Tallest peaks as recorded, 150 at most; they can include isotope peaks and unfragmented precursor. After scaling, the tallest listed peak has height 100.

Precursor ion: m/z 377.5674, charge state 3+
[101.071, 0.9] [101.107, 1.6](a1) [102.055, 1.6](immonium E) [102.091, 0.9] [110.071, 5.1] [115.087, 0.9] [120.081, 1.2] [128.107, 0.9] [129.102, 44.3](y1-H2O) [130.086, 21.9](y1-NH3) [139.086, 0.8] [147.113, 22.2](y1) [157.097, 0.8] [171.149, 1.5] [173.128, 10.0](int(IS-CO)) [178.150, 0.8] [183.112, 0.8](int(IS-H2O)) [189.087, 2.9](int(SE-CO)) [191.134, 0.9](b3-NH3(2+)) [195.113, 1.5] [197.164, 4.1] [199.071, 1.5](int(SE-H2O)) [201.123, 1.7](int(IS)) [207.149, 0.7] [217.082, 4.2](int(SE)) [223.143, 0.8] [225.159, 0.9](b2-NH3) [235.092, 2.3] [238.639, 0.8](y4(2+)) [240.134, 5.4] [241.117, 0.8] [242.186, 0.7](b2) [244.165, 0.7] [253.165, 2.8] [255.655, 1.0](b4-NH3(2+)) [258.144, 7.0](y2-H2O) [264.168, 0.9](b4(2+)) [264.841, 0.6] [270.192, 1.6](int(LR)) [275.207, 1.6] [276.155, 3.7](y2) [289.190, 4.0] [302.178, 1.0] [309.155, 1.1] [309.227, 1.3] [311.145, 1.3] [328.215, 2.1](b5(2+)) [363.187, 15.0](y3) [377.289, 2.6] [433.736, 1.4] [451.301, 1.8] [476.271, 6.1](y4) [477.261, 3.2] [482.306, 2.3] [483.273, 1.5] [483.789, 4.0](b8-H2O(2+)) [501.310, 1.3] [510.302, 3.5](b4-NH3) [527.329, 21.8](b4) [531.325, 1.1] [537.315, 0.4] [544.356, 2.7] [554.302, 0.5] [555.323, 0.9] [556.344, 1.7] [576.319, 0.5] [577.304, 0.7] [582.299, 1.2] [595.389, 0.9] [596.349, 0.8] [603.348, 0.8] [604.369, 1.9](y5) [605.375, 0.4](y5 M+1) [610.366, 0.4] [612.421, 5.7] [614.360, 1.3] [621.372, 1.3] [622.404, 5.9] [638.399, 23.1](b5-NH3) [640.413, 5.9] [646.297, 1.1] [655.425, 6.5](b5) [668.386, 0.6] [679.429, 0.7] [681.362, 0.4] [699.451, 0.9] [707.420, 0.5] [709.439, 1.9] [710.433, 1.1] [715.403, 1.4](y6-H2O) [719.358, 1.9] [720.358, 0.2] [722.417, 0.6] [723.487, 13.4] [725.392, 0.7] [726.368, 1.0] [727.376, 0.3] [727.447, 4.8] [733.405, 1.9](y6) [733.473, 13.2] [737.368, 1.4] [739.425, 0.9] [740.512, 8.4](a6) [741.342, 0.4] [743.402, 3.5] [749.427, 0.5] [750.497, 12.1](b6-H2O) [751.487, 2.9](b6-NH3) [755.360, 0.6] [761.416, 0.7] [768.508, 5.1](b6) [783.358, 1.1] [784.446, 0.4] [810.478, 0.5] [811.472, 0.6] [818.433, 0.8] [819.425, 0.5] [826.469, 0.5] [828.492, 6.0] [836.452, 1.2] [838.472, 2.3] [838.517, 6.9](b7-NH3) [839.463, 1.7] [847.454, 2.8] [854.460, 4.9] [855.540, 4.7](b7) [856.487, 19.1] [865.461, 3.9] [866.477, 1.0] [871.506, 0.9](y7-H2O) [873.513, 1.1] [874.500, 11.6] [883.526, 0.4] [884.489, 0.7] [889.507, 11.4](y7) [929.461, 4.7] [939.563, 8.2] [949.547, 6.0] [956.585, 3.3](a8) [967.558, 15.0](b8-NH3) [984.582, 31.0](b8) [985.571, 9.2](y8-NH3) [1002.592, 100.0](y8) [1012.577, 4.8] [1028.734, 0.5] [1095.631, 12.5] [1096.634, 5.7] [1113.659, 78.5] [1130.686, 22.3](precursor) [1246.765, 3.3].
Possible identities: {"KLREKISEK": "firm, 99%"}
Theoretical neutral mass: 1129.6819 Da | Share of listed intensity explained: 58% | Bonds covered: 8 of 8 | Organism: Homo sapiens

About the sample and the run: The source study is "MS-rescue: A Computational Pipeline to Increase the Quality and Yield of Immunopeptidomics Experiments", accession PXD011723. Species of origin: Homo sapiens. No protease was added before measurement. MS/MS acquired on Orbitrap Fusion Lumos.